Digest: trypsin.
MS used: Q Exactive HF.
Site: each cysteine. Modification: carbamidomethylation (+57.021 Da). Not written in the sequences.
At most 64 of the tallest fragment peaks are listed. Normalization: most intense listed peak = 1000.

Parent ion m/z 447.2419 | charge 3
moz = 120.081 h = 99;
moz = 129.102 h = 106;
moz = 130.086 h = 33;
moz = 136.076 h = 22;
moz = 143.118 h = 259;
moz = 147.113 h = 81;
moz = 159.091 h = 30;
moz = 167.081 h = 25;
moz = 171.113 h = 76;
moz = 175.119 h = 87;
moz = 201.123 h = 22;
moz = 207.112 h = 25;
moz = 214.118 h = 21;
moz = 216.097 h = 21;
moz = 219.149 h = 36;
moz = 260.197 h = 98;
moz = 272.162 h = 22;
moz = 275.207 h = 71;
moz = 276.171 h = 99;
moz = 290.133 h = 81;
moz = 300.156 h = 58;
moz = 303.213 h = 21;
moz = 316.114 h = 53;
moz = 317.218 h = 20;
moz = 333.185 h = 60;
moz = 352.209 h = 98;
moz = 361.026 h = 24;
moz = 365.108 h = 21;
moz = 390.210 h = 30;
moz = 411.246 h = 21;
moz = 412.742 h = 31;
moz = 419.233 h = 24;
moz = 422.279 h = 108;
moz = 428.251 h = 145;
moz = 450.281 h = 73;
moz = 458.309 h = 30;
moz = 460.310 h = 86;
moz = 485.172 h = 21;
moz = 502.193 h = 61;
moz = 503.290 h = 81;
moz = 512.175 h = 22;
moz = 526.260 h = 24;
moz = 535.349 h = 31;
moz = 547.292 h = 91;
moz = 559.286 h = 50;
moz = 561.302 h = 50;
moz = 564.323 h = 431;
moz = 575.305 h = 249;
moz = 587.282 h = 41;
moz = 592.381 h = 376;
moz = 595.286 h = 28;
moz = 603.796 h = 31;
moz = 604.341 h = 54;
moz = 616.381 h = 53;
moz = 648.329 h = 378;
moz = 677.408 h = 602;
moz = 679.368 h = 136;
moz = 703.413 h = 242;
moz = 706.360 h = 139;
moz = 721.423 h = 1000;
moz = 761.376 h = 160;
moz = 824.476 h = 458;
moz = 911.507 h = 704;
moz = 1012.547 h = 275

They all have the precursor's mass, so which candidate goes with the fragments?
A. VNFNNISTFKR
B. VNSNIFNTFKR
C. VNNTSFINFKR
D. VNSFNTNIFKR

C, that is, VNNTSFINFKR. Matched b and y ion counts: 5 for A, 6 for B, 10 for C and 5 for D.

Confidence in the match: very high
Annotated peaks: imm F (120.081), y1 (175.119), b2 (214.118), y2 (303.213), internal-NFK (390.210), y6++ (412.742), y3 (450.281), y4-NH3 (547.292), y4 (564.323), y5 (677.408), y6 (824.476), y7 (911.507), y8 (1012.547)